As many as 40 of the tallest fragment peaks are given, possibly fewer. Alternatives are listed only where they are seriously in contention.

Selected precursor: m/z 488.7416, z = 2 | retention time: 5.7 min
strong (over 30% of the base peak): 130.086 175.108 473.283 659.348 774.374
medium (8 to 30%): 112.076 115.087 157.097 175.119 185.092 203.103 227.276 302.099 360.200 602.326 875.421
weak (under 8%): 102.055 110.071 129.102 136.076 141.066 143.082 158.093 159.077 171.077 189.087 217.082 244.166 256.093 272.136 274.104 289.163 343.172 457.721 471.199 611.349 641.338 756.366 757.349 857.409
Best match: TTDGELANR
Conf.: 99%
Next best: none close
Neutral mass: 975.469 Da
Explained peaks: 175.12 is y1; 289.16 is y2; 360.20 is y3; 473.28 is y4; 602.33 is y5; 659.35 is y6; 774.37 is y7; 875.42 is y8; 203.10 is b2; 158.09 is y1-17; 272.14 is y2-17; 343.17 is y3-17; 641.34 is y6-18; 756.37 is y7-18; 757.35 is y7-17; 857.41 is y8-18; 185.09 is b2-18; 175.11 is a2; 189.09 is TD-28 internal; 217.08 is TD internal; 256.09 is TDG-18 internal; 274.10 is TDG internal; 302.10 is DGE internal; 102.06 is immonium E

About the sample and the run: Digestion was done with trypsin. MS/MS fragmentation: HCD.